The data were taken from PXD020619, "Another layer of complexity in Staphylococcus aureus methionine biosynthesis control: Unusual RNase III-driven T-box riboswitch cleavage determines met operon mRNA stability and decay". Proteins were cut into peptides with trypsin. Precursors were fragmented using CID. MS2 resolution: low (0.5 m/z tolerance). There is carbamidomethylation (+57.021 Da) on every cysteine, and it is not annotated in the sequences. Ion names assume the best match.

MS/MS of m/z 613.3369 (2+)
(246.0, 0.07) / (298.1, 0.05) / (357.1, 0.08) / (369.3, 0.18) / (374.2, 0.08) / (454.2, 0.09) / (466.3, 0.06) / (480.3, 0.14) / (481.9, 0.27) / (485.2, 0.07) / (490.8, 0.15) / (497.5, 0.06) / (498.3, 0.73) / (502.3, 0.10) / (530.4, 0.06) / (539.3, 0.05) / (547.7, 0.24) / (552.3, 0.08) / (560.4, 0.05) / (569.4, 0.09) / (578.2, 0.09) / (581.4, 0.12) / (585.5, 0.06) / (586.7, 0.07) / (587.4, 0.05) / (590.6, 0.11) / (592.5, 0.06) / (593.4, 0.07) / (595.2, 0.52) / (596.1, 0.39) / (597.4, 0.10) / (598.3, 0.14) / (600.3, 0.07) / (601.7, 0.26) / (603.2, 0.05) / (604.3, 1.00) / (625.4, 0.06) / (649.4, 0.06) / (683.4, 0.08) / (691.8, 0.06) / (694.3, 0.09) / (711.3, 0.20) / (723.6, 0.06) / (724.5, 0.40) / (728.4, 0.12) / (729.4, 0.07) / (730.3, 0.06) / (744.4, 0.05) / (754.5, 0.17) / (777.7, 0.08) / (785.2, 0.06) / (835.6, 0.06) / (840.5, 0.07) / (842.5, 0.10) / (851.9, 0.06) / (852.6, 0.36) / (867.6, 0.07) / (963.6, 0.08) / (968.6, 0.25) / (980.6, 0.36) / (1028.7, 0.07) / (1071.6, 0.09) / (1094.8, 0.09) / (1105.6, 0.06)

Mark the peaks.
369.3 = y3 +TLK(+8); 498.3 = y4 +E; 724.5 = y6 +LI; 852.6 = y7 +Q; 980.6 = y8 +Q; 490.8 = y8^2+; 1094.8 = y9 +N; 246.0 = b2 +MN; 374.2 = b3 +Q; 502.3 = b4 +Q; 728.4 = b6 +LI; 1071.6 = b9 +ETL; 480.3 = y4-H2O; 593.4 = y5-H2O; 835.6 = y7-NH3; 963.6 = y8-NH3; 481.9 = y8-H2O^2+; 357.1 = b3-NH3; 485.2 = b4-NH3; 598.3 = b5-NH3; 840.5 = b7-NH3; 587.4 = a5; 604.3 = parent-H2O^2+; 729.4 = b6 iso1

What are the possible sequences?
MNQQLIETLK(+8) (0.99)

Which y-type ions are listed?
y3, y4, y6, y7, y8 and y9.

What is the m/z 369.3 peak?
The identity of the m/z 369.3 peak is y3: the last 3 residues (TLK), charge 1+.